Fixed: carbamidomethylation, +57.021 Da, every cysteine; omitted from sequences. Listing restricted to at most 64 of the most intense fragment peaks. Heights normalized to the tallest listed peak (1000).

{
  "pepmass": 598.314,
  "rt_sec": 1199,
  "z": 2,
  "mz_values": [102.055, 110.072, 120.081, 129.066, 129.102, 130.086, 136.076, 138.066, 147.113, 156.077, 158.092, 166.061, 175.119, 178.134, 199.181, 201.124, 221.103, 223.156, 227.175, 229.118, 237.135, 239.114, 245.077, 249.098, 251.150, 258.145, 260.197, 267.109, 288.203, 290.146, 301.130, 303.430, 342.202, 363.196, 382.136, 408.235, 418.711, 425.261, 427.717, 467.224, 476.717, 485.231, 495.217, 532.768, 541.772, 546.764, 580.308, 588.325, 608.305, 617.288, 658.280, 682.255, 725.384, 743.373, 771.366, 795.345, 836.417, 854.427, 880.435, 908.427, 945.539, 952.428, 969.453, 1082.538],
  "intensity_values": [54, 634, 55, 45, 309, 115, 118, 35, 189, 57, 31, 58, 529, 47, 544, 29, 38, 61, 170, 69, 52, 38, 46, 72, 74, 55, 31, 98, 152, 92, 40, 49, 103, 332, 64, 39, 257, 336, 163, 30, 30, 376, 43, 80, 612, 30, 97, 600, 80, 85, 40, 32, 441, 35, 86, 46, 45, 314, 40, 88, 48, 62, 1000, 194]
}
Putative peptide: ILDEHYHIR
Assignment confidence: 99%
Elemental formula: C54H82N16O15; Monoisotopic mass: 1194.6146 Da; Backbone bonds with an ion: 8 of 8; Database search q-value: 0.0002; Precursor neutral mass: 1194.613 Da
Ion assignments:
- 102.055: imm. E
- 110.072: imm. H
- 136.076: imm. Y
- 158.092: y1-NH3
- 175.119: y1
- 199.181: a2
- 201.124: int(LD-CO)
- 223.156: int(HI-CO)
- 227.175: b2
- 229.118: int(LD)
- 239.114: int(EH-CO)
- 245.077: int(DE)
- 249.098: int(EH-H2O)
- 251.150: int(HI)
- 267.109: int(EH)
- 288.203: y2
- 301.130: int(HY)
- 342.202: b3
- 363.196: y5(2+)
- 382.136: int(DEH)
- 408.235: y3-NH3
- 418.711: y6-H2O(2+)
- 425.261: y3
- 427.717: y6(2+)
- 476.717: y7-NH3(2+)
- 485.231: y7(2+)
- 495.217: int(LDEH)
- 532.768: y8-H2O(2+)
- 541.772: y8(2+)
- 580.308: a5
- 588.325: y4
- 608.305: b5
- 725.384: y5
- 743.373: a6
- 771.366: b6
- 836.417: y6-H2O
- 854.427: y6
- 880.435: a7
- 908.427: b7
- 952.428: y7-NH3
- 969.453: y7
- 1082.538: y8

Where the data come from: enzyme=trypsin. Analysis was carried out on Q Exactive HF-X.